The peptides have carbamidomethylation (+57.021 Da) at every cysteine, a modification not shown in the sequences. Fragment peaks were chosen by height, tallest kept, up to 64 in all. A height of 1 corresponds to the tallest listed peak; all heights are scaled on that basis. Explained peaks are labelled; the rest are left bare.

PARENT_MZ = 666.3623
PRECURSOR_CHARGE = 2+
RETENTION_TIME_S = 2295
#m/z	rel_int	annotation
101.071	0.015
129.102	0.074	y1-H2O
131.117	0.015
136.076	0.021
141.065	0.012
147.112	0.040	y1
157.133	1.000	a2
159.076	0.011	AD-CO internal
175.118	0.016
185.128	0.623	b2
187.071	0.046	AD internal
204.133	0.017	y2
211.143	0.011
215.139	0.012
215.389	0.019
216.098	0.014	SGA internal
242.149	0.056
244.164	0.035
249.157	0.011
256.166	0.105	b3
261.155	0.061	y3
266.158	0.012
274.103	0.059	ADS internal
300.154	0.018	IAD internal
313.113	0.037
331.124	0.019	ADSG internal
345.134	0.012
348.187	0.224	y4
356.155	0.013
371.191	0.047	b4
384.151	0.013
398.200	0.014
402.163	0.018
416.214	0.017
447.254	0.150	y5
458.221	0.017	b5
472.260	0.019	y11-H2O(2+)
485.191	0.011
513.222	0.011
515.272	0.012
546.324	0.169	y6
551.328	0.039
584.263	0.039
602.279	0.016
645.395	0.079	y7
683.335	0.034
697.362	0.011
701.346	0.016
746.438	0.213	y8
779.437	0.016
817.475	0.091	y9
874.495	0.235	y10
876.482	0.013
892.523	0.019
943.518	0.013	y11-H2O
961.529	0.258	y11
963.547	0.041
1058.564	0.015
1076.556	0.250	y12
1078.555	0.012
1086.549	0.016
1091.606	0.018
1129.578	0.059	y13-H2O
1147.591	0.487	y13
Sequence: AIADSGATVVVSGGK
Match confidence: 0.99
Molecular formula: C56H98N16O21
Monoisotopic mass: 1330.7092 Da
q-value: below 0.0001
Source protein: T-complex protein 1 subunit theta (100116313, A0A7M7J578)
Protein's organism: Nasonia vitripennis
Order not shown by the fragments: A1-I2

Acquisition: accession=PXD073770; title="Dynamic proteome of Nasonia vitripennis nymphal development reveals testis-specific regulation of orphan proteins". organism=Nasonia vitripennis. The digest was prepared with trypsin. Instrument: Q Exactive HF.